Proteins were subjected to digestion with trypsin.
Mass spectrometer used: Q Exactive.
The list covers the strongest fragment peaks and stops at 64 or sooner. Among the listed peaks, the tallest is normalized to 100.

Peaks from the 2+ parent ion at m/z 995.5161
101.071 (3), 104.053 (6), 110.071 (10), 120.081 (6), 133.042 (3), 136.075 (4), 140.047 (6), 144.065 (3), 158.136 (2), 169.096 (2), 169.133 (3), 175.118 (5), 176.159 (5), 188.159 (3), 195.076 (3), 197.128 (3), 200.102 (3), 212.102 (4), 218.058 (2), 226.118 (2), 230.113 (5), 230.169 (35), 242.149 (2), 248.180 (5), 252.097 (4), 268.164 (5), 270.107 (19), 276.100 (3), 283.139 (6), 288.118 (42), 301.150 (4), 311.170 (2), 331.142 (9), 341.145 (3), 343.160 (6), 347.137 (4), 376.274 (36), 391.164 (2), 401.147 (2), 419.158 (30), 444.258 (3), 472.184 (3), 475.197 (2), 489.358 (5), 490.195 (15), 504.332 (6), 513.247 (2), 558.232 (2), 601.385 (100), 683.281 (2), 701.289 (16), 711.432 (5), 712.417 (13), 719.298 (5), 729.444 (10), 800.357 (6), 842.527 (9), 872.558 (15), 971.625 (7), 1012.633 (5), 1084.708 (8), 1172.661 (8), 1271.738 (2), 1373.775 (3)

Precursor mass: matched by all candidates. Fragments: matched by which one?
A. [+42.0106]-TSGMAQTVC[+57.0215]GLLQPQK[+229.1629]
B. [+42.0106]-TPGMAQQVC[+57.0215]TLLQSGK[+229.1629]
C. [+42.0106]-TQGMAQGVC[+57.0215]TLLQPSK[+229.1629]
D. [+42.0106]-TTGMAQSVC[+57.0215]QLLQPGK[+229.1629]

[+42.0106]-TSGMAQTVC[+57.0215]GLLQPQK[+229.1629], choice A. Count of matched b and y ions: 13 for A, 2 for B, 2 for C and 6 for D.

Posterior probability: 0.99
Fragment annotation: 101.071 -> imm(Q), 104.053 -> imm(M), 133.042 -> imm(C(cam)), 144.065 -> b1, 200.102 -> internal-AQ, 212.102 -> internal-QT-H2O, 218.058 -> internal-C[+57.0215]G, 226.118 -> internal-QP, 230.113 -> internal-QT, 230.169 -> tag ion, 242.149 -> internal-LQ, 270.107 -> b3-H2O, 276.100 -> internal-SGM, 283.139 -> internal-AQT-H2O, 288.118 -> b3, 301.150 -> internal-AQT, 331.142 -> internal-MAQ, 347.137 -> internal-SGMA, 376.274 -> y1, 391.164 -> a4, 401.147 -> b4-H2O, 419.158 -> b4, 472.184 -> b5-H2O, 490.195 -> b5, 504.332 -> y2, 601.385 -> y3, 701.289 -> b7-H2O, 711.432 -> y4-H2O, 712.417 -> y4-NH3, 719.298 -> b7, 729.444 -> y4, 800.357 -> b8-H2O, 842.527 -> y5, 1012.633 -> y7, 1172.661 -> y8, 1271.738 -> y9